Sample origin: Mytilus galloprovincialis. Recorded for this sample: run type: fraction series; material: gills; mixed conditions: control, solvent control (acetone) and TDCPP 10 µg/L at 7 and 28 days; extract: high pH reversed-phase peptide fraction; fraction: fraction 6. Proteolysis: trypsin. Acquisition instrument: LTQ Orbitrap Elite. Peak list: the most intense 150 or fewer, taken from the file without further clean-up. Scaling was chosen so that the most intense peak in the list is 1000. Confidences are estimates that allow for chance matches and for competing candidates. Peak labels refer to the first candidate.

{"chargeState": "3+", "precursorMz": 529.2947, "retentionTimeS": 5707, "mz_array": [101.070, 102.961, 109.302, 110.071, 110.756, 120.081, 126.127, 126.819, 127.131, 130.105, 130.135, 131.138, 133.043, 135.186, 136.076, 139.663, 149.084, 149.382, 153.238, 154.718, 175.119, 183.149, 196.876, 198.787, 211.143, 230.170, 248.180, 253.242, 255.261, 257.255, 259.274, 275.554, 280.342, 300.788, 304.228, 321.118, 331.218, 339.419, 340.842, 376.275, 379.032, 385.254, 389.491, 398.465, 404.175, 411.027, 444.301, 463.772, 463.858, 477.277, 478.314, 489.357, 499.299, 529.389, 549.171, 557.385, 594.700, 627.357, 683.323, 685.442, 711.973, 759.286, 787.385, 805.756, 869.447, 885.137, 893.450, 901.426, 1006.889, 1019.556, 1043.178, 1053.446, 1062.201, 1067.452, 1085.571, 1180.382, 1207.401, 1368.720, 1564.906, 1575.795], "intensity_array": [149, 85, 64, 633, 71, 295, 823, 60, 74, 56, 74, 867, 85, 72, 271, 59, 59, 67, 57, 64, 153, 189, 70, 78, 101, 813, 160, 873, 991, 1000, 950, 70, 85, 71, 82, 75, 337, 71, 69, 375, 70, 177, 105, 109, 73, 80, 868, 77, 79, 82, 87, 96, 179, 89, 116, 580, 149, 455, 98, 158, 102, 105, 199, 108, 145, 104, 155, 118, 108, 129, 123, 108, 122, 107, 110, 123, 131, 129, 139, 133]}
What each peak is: y1 at 175.119 | y3 at 385.254 | y4 at 499.299 | y6 at 627.357 | y7 at 787.385 | y8 at 901.426 | b1 at 331.218 | b2 at 444.301 | b3 at 557.385 | b4 at 685.442 | Imm-Q at 101.070 | Imm-C(cam) at 133.043 | whole tag at 230.170 | tag reporter at 126.127 | tag reporter at 127.131 | tag reporter at 130.135 | tag reporter at 131.138
Peptide call: (tmt)-TLIQNC(cam)GANPIR (99%)
Mods: a TMT 6/10/11-plex tag on the N-terminus and carbamidomethylation on C6 | Share of listed intensity explained: 36% | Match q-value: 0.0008 | Protein: T-complex protein 1 subunit gamma (MGAL_10B045518, A0A8B6E7D7) | Position in protein: 440-451 | Observed mass: 1584.862 Da